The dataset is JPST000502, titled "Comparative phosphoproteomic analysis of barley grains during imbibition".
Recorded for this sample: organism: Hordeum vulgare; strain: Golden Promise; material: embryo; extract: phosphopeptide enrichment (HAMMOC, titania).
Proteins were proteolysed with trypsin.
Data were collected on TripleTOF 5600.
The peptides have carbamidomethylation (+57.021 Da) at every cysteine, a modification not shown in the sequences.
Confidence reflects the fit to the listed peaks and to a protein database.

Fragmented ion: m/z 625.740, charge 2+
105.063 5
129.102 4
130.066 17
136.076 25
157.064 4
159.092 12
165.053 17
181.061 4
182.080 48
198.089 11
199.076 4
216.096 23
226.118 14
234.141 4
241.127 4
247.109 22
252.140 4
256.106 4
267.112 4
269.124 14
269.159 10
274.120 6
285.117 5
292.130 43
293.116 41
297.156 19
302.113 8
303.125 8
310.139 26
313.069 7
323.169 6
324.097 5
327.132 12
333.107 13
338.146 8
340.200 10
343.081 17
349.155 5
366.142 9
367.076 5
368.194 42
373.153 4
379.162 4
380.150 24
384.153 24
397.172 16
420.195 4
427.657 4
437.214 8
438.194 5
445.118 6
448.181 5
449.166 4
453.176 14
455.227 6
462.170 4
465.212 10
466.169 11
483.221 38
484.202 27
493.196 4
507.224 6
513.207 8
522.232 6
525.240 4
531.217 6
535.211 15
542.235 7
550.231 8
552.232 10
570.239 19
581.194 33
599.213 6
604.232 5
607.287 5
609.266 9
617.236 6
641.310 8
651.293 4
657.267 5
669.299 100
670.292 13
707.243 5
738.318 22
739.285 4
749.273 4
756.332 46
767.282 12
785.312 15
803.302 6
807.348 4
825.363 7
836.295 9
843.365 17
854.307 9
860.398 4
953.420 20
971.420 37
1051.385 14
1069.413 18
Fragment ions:
y1 182.080
y2 310.139
y3 397.172
y4 484.202
y5 670.292
y6 785.312
b3 324.097
b5 466.169
b6 581.194
b7 767.282
b8 854.307
b10 1069.413
y2-H2O 292.130
y2-NH3 293.116
y3-H2O 379.162
y3-NH3 380.150
b3-H3PO4 226.118
b4-H3PO4 297.156
b5-H3PO4 368.194
b6-H3PO4 483.221
b7-H3PO4 669.299
b7-H2O 749.273
b8-H3PO4 756.332
b8-H2O 836.295
b9-H3PO4 843.365
b10-H3PO4 971.420
b10-H2O 1051.385
a2 129.102
a7 739.285
precursor-NH3^2 617.236
SQ-H2O internal 198.089
SQ internal 216.096
WS-H2O internal 256.106
WS internal 274.120
DW internal 302.113
ADW internal 373.153
imm(Y) 136.076
imm(W) 159.092
Match: VGS[Phospho]AADWSSQY
Probability: 99%
Also possible: n/a
Chemical formula: C51H72N13O22P
Share of listed intensity explained: 60%
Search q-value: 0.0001
Neutral mass: 1249.465 Da
Order not fixed by the main ion series: V1-S3